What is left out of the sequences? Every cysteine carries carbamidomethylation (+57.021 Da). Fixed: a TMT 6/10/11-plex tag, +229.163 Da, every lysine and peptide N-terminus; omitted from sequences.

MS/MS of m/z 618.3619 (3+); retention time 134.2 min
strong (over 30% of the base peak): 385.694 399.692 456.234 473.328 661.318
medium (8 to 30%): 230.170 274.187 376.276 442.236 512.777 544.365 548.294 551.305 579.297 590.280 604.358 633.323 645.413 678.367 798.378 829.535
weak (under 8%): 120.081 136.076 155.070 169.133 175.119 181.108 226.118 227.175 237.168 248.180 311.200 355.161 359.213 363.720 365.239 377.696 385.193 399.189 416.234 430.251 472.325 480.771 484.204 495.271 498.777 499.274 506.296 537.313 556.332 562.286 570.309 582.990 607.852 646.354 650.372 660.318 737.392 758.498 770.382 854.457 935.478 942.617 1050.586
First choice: EACAHLLAITAPK
ID confidence: almost certain, 99%
Mods: only the fixed ones; Chemical formula: C77[13C]8H143N19[15N]2O22S; Calculated monoisotopic mass: 1852.0646 Da; Error: -0.4 ppm; Order not fixed by the main ion series: none
Matched peaks:
int(LL) 227.175
cleaved tag 230.170
y2^2+ 237.168
b1 359.213
y1 376.276
b5^2+ 399.692
b2 430.251
b6^2+ 456.234
y2 473.328
b7^2+ 512.777
y3 544.365
b8^2+ 548.294
a3 562.286
b3 590.280
a4 633.323
y4 645.413
b10-H2O^2+ 646.354
b4 661.318
y5 758.498
a5 770.382
b5 798.378
y6 829.535
y7 942.617

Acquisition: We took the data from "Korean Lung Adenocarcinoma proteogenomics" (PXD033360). Taxonomy: Homo sapiens. The sample: material: lung tissue; clinical group: never-smoker lung adenocarcinoma without EGFR or ALK alteration; extract: tryptic peptides, high-pH reversed-phase fraction, global proteome; fraction: 8. The proteins were cleaved with trypsin. Peptides were fragmented with HCD and the spectra were recorded on Q Exactive.